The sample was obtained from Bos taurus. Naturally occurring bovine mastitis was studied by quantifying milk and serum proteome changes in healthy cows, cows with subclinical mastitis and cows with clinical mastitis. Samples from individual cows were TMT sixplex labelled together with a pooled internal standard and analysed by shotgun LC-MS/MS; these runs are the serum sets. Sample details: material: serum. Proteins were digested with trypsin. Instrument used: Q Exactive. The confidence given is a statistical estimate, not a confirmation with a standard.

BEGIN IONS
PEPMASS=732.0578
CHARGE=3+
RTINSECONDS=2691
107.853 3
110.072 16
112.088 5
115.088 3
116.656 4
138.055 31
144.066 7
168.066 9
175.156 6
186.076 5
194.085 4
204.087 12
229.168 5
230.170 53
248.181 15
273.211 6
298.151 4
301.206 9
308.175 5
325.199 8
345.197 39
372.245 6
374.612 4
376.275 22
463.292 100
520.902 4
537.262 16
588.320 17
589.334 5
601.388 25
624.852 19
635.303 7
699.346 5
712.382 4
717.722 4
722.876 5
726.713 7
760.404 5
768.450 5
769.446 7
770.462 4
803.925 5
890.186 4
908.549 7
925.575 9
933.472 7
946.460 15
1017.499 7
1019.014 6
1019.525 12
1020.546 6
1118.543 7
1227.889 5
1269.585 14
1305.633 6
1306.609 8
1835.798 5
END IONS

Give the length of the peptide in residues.
18 residues in total.

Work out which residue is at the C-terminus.
Lysine (K)

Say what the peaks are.
mz,ion
376.275,y1 +K(tmt)
601.388,y4 +PGA
925.575,y7 +PAR
463.292,y7^2+
589.334,y9^2+ +HD
624.852,y10^2+ +A
803.925,y14^2+
301.206,b1 +(tmt)-A
372.245,b2 +A
588.320,b4 +TD
760.404,b6 +TA
946.460,b8 +AD
1017.499,b9 +A
1269.585,b11 +HD
635.303,b11^2+
908.549,y7-NH3
273.211,a1
325.199,internal-PAR
110.072,H immonium
112.088,R-NH3 immonium
230.170,cleaved tag

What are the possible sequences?
1. (tmt)-AATDTAADAHDPARPGAK(tmt)	99%